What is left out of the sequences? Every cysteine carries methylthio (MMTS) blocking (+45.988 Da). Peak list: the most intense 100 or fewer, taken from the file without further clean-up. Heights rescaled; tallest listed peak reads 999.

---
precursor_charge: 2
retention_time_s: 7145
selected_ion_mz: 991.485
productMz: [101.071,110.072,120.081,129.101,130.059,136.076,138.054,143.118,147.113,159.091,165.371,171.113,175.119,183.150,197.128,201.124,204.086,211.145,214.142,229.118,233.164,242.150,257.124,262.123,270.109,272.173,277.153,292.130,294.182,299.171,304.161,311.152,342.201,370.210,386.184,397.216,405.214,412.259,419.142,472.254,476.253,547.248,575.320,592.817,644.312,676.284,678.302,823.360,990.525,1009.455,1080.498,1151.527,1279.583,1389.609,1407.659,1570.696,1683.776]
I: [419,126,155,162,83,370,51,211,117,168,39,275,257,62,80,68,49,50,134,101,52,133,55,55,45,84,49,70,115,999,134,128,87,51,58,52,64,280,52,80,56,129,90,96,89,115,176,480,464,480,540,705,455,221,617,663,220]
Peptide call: AVQLYQQAASVFENEER [confident, 99%]
Mods: none | Chemical formula: C86H132N24O30 | Theoretical neutral mass: 1980.9541 Da | Intensity explained: 71% | Bonds covered: 13 of 16 | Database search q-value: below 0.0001 | Taxon: Gallus gallus | Neutral mass: 1980.955 Da
Peak assignments: 175.119 y1 | 304.161 y2 | 547.248 y4 | 676.284 y5 | 823.360 y6 | 1009.455 y8 | 1080.498 y9 | 1151.527 y10 | 1279.583 y11 | 1407.659 y12 | 1570.696 y13 | 1683.776 y14 | 171.113 b2 | 299.171 b3 | 412.259 b4 | 575.320 b5 | 143.118 a2 | 242.150 int(QL) | 257.124 int(QQ) | 277.153 int(LY) | 292.130 int(YQ) | 405.214 int(QLY) | 101.071 Q immonium | 120.081 F immonium | 136.076 Y immonium

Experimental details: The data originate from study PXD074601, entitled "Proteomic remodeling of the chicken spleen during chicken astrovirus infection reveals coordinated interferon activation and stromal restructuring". This sample is of Gallus gallus origin. Recorded for this sample: strain: specific-pathogen-free White Leghorn; material: spleen; time: 4 days post-infection. Proteolysis was carried out with trypsin. The data come from Q Exactive.